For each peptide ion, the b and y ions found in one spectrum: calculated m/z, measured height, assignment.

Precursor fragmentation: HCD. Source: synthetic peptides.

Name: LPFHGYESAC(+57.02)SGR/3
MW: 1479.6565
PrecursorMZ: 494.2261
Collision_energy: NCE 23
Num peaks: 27
211.144 3 b2+
232.140 4 y2+
240.105 17 y4++
275.624 9 y5++
319.140 9 y6++
319.172 27 y3+
358.182 4 b6++
383.661 1 y7++
422.703 24 b7++
466.219 16 b8++
479.203 73 y4+
495.271 4 b4+
501.738 11 b9++
550.240 25 y5+
552.293 2 b5+
562.233 9 y10++
581.753 3 b10++
635.767 16 y11++
637.272 33 y6+
684.294 100 y12++
715.356 5 b6+
766.315 7 y7+
844.399 12 b7+
929.378 1 y8+
931.431 9 b8+
986.400 4 y9+
1002.468 8 b9+

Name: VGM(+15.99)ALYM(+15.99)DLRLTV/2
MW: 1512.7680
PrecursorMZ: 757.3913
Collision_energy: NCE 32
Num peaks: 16
118.086 3 y1+
157.097 12 b2+
219.134 12 y2+
304.133 62 b3+
375.170 46 b4+
488.254 20 b5+
488.319 22 y4+
570.310 4 y9++
591.786 11 b10++
601.403 55 y5+
651.317 6 b6+
716.430 32 y6+
863.466 41 y7+
1026.529 100 y8+
1139.613 32 y9+
1210.650 32 y10+

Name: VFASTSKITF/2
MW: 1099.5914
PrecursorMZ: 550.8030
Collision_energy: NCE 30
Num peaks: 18
166.086 25 y1+
247.144 100 b2+
267.134 21 y2+
318.181 20 b3+
361.198 1 b7++
380.218 1 y3+
405.213 3 b4+
501.269 3 y9++
506.261 2 b5+
508.313 8 y4+
595.345 12 y5+
696.393 11 y6+
721.388 3 b7+
783.425 30 y7+
834.472 9 b8+
854.462 58 y8+
935.520 5 b9+
1001.530 9 y9+

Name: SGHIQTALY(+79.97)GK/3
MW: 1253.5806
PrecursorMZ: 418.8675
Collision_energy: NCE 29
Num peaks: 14
147.113 9 y1+
204.134 23 y2+
262.135 3 b5++
280.628 7 y4++
282.120 30 b3+
312.659 3 b6++
395.204 17 b4+
447.164 100 y3+
523.262 19 b5+
560.248 99 y4+
624.310 17 b6+
631.285 25 y5+
695.347 7 b7+
732.333 6 y6+

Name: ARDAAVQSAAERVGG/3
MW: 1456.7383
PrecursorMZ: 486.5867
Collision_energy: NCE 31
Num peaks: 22
133.061 8 y2+
232.129 1 y3+
243.127 5 b5++
292.661 8 b6++
294.659 3 y6++
330.177 3 y7++
356.690 10 b7++
373.693 4 y8++
388.230 9 y4+
400.206 8 b8++
414.210 5 b4+
485.247 34 b5+
517.273 31 y5+
584.315 80 b6+
588.310 86 y6+
613.815 5 b12++
659.347 37 y7+
712.374 17 b7+
746.379 100 y8+
799.406 6 b8+
870.443 3 b9+
874.438 8 y9+

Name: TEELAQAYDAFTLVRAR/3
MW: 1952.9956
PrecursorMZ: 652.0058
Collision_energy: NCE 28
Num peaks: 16
175.119 3 y1+
231.098 48 b2+
360.140 35 b3+
467.285 16 y8++
473.224 8 b4+
524.799 4 y9++
544.261 4 b5+
606.330 20 y10++
641.849 39 y11++
705.878 51 y12++
741.397 100 y13++
797.939 50 y14++
854.931 1 b15++
862.460 94 y15++
926.981 4 y16++
933.563 3 y8+

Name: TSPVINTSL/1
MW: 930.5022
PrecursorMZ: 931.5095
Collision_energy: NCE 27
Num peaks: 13
189.087 2 b2+
219.134 2 y2+
286.140 3 b3+
320.182 6 y3+
385.208 49 b4+
434.225 13 y4+
498.292 43 b5+
547.309 23 y5+
612.335 29 b6+
713.383 30 b7+
743.430 100 y7+
800.415 10 b8+
830.462 2 y8+

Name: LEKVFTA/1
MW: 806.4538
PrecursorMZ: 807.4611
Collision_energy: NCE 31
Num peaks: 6
243.134 11 b2+
371.229 21 b3+
470.297 100 b4+
565.334 13 y5+
617.366 33 b5+
718.413 9 b6+

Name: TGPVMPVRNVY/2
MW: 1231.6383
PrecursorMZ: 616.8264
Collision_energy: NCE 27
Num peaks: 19
159.076 3 b2+
182.081 8 y1+
256.129 9 b3+
281.150 2 y2+
355.198 18 b4+
374.211 1 y6++
439.731 4 y7++
476.755 5 b9++
486.238 18 b5+
526.289 5 b10++
537.792 35 y9++
551.294 4 y4+
650.362 2 y5+
747.415 100 y6+
878.455 42 y7+
952.503 4 b9+
977.524 8 y8+
1051.572 2 b10+
1074.576 3 y9+

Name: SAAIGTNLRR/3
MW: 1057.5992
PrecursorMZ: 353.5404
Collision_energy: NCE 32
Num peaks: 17
159.076 78 b2+
166.114 1 y2++
175.119 67 y1+
230.114 9 b3+
279.677 4 y4++
330.201 7 y5++
331.220 3 y2+
358.712 78 y6++
415.254 67 y7++
442.751 3 b9++
444.304 2 y3+
450.772 100 y8++
486.291 15 y9++
558.347 5 y4+
659.395 3 y5+
716.416 28 y6+
829.500 2 y7+

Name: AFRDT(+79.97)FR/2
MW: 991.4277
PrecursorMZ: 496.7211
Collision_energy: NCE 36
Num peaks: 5
175.119 100 y1+
219.113 16 b2+
322.187 62 y2+
375.214 15 b3+
490.241 33 b4+

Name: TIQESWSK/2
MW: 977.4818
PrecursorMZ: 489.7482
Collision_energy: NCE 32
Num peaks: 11
147.113 7 y1+
215.139 33 b2+
234.145 29 y2+
343.198 4 b3+
382.682 4 y6++
420.224 17 y3+
439.224 3 y7++
507.256 32 y4+
636.299 31 y5+
764.357 100 y6+
877.441 5 y7+